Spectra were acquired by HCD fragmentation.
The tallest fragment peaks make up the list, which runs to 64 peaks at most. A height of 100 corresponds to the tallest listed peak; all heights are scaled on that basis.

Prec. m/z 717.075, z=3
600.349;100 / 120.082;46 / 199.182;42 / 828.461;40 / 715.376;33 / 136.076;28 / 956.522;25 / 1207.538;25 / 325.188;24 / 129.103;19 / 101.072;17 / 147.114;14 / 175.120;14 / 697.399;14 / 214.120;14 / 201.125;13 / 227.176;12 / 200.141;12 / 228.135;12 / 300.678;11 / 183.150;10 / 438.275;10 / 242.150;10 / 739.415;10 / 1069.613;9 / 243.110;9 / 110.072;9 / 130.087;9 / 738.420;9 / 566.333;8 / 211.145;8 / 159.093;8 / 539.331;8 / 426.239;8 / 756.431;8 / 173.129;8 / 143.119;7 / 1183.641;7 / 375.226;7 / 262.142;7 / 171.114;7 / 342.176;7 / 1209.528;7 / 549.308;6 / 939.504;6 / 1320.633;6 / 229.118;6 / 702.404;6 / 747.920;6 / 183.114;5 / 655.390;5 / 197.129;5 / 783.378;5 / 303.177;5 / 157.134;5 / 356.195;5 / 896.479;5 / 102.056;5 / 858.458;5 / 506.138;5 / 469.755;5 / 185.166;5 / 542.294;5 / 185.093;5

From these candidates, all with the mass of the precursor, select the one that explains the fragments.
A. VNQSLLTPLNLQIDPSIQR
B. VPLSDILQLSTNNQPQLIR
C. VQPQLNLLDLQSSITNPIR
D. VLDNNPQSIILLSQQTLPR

Selected: A, VNQSLLTPLNLQIDPSIQR.

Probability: 0.99
Matched peaks: [(175.12, "y1"), (303.18, "y2"), (600.35, "y5"), (300.68, "y5^2"), (715.38, "y6"), (828.46, "y7"), (956.52, "y8"), (1069.61, "y9"), (1183.64, "y10"), (697.40, "y12^2"), (747.92, "y13^2"), (214.12, "b2"), (342.18, "b3"), (542.29, "b5"), (655.39, "b6"), (756.43, "b7"), (939.50, "y8-17"), (469.76, "y8-18^2"), (739.42, "y13-17^2"), (738.42, "b7-18"), (173.13, "internal SL-28"), (183.11, "internal SL-18"), (183.15, "internal PL-28"), (185.09, "internal PS"), (199.18, "internal LL-28"), (200.14, "internal LN-28"), (201.13, "internal SL"), (211.15, "internal PL"), (227.18, "internal LL"), (228.14, "internal LN"), (229.12, "internal ID"), (242.15, "internal LQ"), (243.11, "internal NQ"), (325.19, "internal PLN"), (356.20, "internal NLQ"), (426.24, "internal TPLN"), (438.28, "internal PLNL"), (566.33, "internal PLNLQ"), (101.07, "Q immonium")]